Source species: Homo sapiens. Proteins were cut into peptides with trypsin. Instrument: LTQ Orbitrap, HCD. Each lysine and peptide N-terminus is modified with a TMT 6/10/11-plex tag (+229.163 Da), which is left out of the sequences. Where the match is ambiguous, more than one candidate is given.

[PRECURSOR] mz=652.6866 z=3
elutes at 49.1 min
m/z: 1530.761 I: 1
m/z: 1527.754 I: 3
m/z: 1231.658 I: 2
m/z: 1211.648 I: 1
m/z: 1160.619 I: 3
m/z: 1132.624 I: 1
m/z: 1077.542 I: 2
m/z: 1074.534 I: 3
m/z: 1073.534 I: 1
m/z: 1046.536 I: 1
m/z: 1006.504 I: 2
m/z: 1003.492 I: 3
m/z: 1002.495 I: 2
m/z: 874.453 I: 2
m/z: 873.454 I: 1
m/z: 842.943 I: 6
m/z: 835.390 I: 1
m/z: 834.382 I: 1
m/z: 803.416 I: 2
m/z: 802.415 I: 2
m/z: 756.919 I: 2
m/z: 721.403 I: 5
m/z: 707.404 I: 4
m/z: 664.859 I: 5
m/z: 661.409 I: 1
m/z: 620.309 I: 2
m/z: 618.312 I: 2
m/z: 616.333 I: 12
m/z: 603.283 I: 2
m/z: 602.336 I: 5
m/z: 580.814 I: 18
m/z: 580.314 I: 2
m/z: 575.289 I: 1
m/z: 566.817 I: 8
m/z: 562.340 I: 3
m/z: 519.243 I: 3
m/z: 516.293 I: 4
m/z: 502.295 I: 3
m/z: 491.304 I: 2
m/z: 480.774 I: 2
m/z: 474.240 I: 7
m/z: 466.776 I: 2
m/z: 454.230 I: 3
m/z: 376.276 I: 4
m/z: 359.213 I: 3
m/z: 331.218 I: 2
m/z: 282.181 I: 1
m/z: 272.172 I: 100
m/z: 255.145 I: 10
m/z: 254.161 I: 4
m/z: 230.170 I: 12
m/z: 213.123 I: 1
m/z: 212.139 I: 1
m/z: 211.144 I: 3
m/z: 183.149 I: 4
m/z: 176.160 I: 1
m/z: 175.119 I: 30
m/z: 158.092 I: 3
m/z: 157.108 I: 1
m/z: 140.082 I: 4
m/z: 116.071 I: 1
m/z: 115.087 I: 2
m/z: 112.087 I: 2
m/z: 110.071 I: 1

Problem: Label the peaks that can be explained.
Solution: 272.172 -> y2, 175.119 -> y1, 580.814 -> b6²⁺, 230.170 -> intact tag, 616.333 -> b7²⁺, 255.145 -> y2-NH3, 474.240 -> b2, 842.943 -> b12²⁺, 664.859 -> b8²⁺, 602.336 -> internal DEK, 721.403 -> b9²⁺, 254.161 -> y2-H2O, 183.149 -> internal PL-CO, 516.293 -> b5²⁺, 1160.619 -> b6, 158.092 -> y1-NH3, 454.230 -> internal PLAGD, 211.144 -> internal PL, 359.213 -> b1, 603.283 -> b3, 480.774 -> b4²⁺, 112.087 -> immonium R-NH3, 756.919 -> b10²⁺, 1231.658 -> b7, 331.218 -> a1, 1132.624 -> a6, 157.108 -> y1-H2O, 575.289 -> a3, 282.181 -> internal APL

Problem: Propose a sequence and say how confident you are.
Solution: EDEKAEAPLAGDPR, 0.99

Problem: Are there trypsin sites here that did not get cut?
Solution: The chain stayed uncut after K4, which makes 1.

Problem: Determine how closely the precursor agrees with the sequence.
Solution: The m/z should be 652.6861 in theory, so the error is +0.7 ppm.